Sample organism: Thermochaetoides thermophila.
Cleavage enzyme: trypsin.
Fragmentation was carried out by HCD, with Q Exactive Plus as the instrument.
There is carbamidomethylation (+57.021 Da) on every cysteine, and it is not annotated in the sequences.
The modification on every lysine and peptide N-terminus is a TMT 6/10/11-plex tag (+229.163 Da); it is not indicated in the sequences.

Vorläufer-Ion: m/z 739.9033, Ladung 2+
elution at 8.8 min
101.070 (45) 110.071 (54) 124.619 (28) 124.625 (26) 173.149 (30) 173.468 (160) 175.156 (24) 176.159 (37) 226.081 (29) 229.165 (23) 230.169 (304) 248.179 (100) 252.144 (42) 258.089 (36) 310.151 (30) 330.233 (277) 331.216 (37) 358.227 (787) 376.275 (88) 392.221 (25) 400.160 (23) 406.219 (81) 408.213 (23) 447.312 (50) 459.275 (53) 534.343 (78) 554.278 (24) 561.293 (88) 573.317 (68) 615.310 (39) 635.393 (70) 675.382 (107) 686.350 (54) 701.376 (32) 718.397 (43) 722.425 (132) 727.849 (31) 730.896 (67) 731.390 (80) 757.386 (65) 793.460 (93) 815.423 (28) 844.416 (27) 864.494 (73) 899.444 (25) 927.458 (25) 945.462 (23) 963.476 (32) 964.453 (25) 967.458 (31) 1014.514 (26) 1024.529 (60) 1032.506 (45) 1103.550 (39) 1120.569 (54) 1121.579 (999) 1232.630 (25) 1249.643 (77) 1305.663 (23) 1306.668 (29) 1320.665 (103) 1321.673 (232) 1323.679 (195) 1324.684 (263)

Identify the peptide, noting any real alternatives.
QPCAASTSAK, probability 99%

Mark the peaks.
  376.275 y1
  447.312 y2
  534.343 y3
  635.393 y4
  722.425 y5
  793.460 y6
  864.494 y7
  1024.529 y8
  1121.579 y9
  561.293 y9++
  358.227 b1
  615.310 b3
  686.350 b4
  757.386 b5
  844.416 b6
  945.462 b7
  1032.506 b8
  927.458 b7-H2O
  330.233 a1
  730.896 parent-H2O++
  731.390 parent-NH3++
  258.089 internal PC
  101.070 imm Q
  230.169 intact tag

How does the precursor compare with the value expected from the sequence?
The error is -3.0 ppm relative to the theoretical m/z of 739.9055.

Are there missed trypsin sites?
The peptide contains none.